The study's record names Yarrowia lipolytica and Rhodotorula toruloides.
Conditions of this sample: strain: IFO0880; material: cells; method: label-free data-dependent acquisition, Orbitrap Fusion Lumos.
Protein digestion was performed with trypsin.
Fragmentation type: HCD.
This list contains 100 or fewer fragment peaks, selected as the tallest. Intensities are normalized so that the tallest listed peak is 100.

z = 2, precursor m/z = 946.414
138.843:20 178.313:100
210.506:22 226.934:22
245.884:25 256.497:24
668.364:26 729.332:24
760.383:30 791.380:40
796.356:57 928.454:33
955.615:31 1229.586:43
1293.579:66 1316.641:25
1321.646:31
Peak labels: 1293.58 is y12, 796.36 is y15^2+, 1229.59 is y12-CH4SO, 791.38 is y7
Putative IDs:
1. NADPNSPAGYNPASM(ox)VDR (0.60)